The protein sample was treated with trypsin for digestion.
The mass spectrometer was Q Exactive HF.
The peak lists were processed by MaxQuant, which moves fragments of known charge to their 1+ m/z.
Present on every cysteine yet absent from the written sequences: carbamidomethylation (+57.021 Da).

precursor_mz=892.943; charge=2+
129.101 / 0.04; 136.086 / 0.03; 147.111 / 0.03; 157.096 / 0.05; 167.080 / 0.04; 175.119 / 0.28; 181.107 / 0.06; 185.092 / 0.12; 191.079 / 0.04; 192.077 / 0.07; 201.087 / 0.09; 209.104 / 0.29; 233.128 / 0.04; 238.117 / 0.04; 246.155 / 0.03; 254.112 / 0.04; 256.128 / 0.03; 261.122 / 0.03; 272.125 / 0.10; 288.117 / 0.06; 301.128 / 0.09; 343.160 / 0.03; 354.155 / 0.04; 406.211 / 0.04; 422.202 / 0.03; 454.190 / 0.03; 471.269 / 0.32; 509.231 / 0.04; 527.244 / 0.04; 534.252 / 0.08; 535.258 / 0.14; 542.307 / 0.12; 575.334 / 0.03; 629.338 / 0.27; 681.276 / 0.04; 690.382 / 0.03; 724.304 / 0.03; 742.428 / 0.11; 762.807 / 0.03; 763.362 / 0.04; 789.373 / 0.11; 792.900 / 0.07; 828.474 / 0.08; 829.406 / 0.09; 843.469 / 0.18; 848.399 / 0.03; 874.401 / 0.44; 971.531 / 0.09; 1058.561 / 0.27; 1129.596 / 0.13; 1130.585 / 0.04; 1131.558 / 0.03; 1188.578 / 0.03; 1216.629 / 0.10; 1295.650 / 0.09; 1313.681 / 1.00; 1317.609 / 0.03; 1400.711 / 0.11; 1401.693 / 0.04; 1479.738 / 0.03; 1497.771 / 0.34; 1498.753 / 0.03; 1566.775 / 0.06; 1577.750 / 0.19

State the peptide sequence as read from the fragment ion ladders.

The precursor sits at m/z 892.943 with charge 2+, so the neutral mass is 1783.871 Da.

y ladder from the C-terminus, baseline water + proton = 19.018:
y1 175.119: +156.101 = R
y2 246.155: +71.036 = A
y4 471.269: +225.114 = a gap, perhaps P + Q
y5 542.307: +71.038 = A
y6 629.338: +87.031 = S
y7 742.428: +113.090 = L/I
y8 843.469: +101.041 = T
y9 971.531: +128.062 = Q
y10 1058.561: +87.030 = S
y11 1129.596: +71.035 = A
y12 1216.629: +87.033 = S
y13 1313.681: +97.052 = P
y14 1400.711: +87.030 = S
y15 1497.771: +97.060 = P
Gap between the last y ion and the whole peptide (MH+): 287.11 = a gap, perhaps T + W

The b series goes from the N-terminus, and its starting value is a proton (1.007):
b2 201.087: +200.080 = a gap, perhaps A + E
b3 288.117: +87.030 = S

These steps get as far as <gap 200.080>SPSPSASQTLSA<gap 225.114>AR, leaving the gaps open. L is written for L/I.

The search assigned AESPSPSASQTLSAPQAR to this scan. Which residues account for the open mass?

200.080 Da is AE, whose residues add up to 200.080.
225.114 Da is PQ, whose residues add up to 225.111.
Total: 1783.870 Da calculated, 1783.871 Da from the precursor.

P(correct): 0.99
Peak labels: [(157.096, "int. SP-CO"), (167.080, "int. SP-H2O"), (175.119, "y1+"), (185.092, "int. SP"), (201.087, "b2+"), (238.117, "int. PSA-H2O"), (246.155, "y2+"), (254.112, "int. SPS-H2O"), (256.128, "int. PSA"), (272.125, "int. SPS"), (288.117, "b3+"), (343.160, "int. SPSA"), (454.190, "b5-H2O+"), (471.269, "y4+"), (527.244, "int. PSPSAS"), (542.307, "y5+"), (629.338, "y6+"), (742.428, "y7+"), (792.900, "y16++"), (843.469, "y8+"), (971.531, "y9+"), (1058.561, "y10+"), (1129.596, "y11+"), (1216.629, "y12+"), (1313.681, "y13+"), (1400.711, "y14+"), (1479.738, "y15-H2O+"), (1497.771, "y15+"), (1566.775, "y16-H2O+")]